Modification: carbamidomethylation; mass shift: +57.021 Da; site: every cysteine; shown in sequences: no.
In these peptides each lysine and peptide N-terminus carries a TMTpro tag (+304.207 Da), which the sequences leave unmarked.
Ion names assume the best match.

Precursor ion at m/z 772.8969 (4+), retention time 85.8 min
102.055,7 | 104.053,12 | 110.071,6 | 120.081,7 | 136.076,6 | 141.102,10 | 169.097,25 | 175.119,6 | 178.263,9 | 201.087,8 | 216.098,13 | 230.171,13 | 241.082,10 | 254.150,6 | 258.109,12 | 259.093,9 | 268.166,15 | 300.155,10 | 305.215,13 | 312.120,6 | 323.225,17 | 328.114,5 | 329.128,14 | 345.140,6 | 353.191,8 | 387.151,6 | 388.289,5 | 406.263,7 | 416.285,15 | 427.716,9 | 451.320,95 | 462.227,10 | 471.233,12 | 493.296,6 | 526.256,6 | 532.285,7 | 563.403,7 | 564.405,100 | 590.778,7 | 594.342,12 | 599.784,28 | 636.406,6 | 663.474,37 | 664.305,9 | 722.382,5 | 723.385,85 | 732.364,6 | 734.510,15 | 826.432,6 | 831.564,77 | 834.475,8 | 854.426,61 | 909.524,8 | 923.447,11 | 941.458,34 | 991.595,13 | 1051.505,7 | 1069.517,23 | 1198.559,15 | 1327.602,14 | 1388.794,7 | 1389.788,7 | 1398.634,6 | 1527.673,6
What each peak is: 451.320 y1 | 564.405 y2 | 663.474 y3 | 734.510 y4 | 831.564 y5 | 416.285 y5 2+ | 991.595 y6 | 406.263 b1 | 493.296 b2 | 594.342 b3 | 723.385 b4 | 854.426 b5 | 941.458 b6 | 1069.517 b7 | 1198.559 b8 | 1327.602 b9 | 1398.634 b10 | 1527.673 b11 | 923.447 b6-H2O | 1051.505 b7-H2O | 826.432 a5 | 141.102 internal-PA-CO | 169.097 internal-PA | 201.087 internal-EA | 216.098 internal-SQ | 241.082 internal-EE-H2O | 258.109 internal-QE | 259.093 internal-EE | 268.166 internal-PAV | 300.155 internal-LAD | 329.128 internal-CPA | 345.140 internal-SQE | 387.151 internal-QEE | 102.055 E immonium | 104.053 M immonium | 305.215 intact tag
Assignment: TSTEMSQEEAEGTLADLCPAVLK - 0.99
Mods: only the fixed ones | Calculated monoisotopic mass: 3087.5601 Da | Mass error: -0.5 ppm | Explained intensity: 77% | Bond coverage: 17 of 22 | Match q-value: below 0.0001 | Protein match: Titin (Ttn, A2ASS6) | Taxon: Mus musculus | Observed mass: 3087.558 Da

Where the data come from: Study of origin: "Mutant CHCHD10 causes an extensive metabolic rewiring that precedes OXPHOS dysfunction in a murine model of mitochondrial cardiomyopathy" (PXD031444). The sample analysed here came from Mus musculus. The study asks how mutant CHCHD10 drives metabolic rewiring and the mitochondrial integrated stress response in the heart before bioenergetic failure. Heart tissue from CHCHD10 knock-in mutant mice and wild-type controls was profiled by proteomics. The sample: material: heart. Cleavage enzyme: trypsin. These are HCD spectra acquired on Orbitrap Fusion Lumos.